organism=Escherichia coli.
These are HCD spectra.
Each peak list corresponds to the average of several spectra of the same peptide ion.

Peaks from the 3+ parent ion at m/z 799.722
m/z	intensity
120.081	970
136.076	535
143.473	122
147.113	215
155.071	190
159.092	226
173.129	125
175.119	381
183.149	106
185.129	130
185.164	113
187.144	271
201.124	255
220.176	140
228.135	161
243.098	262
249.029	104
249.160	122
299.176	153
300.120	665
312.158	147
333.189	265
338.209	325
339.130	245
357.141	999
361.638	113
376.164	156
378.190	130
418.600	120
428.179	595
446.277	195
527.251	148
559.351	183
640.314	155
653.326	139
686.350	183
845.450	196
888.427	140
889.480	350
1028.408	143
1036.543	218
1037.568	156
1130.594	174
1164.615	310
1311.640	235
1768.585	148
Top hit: (fo)-VDGGAVANNFLM(ox)QFQSDILGTR 99%
Modified residues: formylation on the N-terminus and oxidation on M12 | Monoisotopic mass: 2396.1431 Da | Organism: Escherichia coli | Order not fixed by the main ion series: V1-D2, A7-L11, Q15-D17, G20-T21
Fragment matches: 357.141 b4, 120.081 immonium F, 300.120 b3, 428.179 b5, 175.119 y1, 889.480 y8, 1164.615 y10, 333.189 y3, 243.098 b2, 339.130 b4-H2O, 1311.640 y11, 1036.543 y9, 446.277 y4, 559.351 y5, 228.135 int. GAV, 376.164 int. NNF, 299.176 int. GAVA, 527.251 b6